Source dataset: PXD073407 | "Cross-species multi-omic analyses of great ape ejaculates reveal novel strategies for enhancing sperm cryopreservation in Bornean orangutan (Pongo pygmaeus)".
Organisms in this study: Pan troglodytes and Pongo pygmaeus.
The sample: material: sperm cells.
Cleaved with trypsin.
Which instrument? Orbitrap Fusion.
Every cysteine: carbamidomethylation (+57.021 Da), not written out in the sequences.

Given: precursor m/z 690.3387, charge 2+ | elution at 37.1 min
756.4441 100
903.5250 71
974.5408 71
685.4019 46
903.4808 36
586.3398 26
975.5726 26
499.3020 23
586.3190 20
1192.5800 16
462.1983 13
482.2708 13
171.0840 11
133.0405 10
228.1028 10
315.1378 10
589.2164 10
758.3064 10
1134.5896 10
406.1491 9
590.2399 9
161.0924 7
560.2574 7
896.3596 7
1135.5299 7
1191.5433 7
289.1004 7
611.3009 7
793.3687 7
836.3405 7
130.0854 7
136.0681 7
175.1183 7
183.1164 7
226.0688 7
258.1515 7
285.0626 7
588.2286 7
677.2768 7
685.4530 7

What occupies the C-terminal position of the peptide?
R, that is, arginine.

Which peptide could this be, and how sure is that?
STGCAFAVSPNLR
Match probability: 99%

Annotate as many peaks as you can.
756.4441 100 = y7
903.5250 71 = y8
974.5408 71 = y9
685.4019 46 = y6
903.4808 36 = ?
586.3398 26 = y5
975.5726 26 = ?
499.3020 23 = y4
586.3190 20 = ?
1192.5800 16 = ?
462.1983 13 = ?
482.2708 13 = y4-NH3
171.0840 11 = ?
133.0405 10 = ?
228.1028 10 = b3-H2O
315.1378 10 = ?
589.2164 10 = ?
758.3064 10 = ?
1134.5896 10 = y10
406.1491 9 = b4
590.2399 9 = ?
161.0924 7 = a2
560.2574 7 = ?
896.3596 7 = ?
1135.5299 7 = ?
1191.5433 7 = ?
289.1004 7 = int(GCA)
611.3009 7 = ?
793.3687 7 = ?
836.3405 7 = ?
130.0854 7 = ?
136.0681 7 = ?
175.1183 7 = y1
183.1164 7 = ?
226.0688 7 = ?
258.1515 7 = ?
285.0626 7 = ?
588.2286 7 = ?
677.2768 7 = b7-H2O
685.4530 7 = ?

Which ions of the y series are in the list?
y1, y4, y5, y6, y7, y8, y9 and y10.

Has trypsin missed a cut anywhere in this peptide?
None.